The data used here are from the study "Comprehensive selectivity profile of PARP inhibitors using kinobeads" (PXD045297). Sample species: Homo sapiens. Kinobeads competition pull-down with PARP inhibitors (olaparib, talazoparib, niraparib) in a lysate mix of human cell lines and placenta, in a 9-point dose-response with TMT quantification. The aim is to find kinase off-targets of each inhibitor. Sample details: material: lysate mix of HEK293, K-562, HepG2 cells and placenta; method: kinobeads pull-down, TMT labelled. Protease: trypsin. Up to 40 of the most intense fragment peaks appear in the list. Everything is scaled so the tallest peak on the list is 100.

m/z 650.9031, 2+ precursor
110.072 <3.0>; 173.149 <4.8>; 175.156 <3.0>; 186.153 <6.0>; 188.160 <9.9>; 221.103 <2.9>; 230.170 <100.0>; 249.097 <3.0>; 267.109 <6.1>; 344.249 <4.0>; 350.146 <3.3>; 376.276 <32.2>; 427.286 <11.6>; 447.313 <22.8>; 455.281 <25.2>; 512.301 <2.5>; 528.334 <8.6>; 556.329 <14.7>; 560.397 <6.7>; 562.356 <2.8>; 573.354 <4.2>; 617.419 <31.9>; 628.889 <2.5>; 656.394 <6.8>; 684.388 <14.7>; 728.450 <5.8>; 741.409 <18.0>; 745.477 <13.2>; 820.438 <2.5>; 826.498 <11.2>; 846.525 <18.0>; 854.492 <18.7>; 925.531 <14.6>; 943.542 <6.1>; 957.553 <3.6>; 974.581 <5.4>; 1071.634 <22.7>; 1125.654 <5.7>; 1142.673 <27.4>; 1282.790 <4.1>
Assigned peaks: 376.276 y1 +K[TMT6plex] | 447.313 y2 +A | 560.397 y3 +L | 617.419 y4 +G | 745.477 y5 +Q | 846.525 y6 +T | 974.581 y7 +Q | 455.281 b2 +[TMT6plex]-PQ | 556.329 b3 +T | 684.388 b4 +Q | 741.409 b5 +G | 854.492 b6 +L | 925.531 b7 +A | 728.450 y5-NH3 | 957.553 y7-NH3 | 427.286 a2 | 528.334 a3 | 656.394 a4 | 826.498 a6 | 230.170 cleaved tag
Match: [TMT6plex]-PQTQGLAK[TMT6plex] [firm]
Theoretical neutral mass: 1299.7916 Da
Intensity explained: 75%
Bonds covered: 7 of 7
Measured neutral mass: 1299.792 Da
Order not fixed by the main ion series: none